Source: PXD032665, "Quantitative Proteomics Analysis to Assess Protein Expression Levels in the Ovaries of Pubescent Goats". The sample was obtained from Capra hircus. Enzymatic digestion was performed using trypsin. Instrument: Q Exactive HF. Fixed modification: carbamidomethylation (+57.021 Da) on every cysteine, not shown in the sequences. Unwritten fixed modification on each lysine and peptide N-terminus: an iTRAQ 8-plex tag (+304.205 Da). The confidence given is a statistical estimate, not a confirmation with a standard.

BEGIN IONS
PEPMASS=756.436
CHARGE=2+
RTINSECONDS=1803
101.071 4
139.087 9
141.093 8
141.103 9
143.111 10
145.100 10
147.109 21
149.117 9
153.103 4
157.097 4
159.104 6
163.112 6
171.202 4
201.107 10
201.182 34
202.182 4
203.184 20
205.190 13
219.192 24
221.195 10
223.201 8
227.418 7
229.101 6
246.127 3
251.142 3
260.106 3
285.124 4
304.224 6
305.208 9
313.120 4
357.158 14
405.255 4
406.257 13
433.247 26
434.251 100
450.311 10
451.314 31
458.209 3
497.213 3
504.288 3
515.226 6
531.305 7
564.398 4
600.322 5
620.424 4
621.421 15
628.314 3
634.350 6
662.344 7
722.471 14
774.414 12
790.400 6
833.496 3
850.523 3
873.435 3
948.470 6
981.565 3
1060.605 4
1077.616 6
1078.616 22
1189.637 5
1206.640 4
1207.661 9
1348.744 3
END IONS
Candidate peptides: {"EPMQTGIK": "99%"}
Mods: only the fixed ones
Matched intensity: 44%
Backbone bonds with an ion: 7 of 7
Marked peaks: [(451.314, "y1"), (564.398, "y2"), (621.421, "y3"), (722.471, "y4"), (850.523, "y5"), (981.565, "y6"), (1078.616, "y7"), (434.251, "b1"), (531.305, "b2"), (662.344, "b3"), (790.400, "b4"), (948.470, "b6"), (833.496, "y5-NH3"), (1060.605, "y7-H2O"), (873.435, "b5-H2O"), (406.257, "a1"), (634.350, "a3"), (357.158, "internal PMQ"), (515.226, "internal PMQTG"), (101.071, "Q immonium"), (305.208, "whole tag")]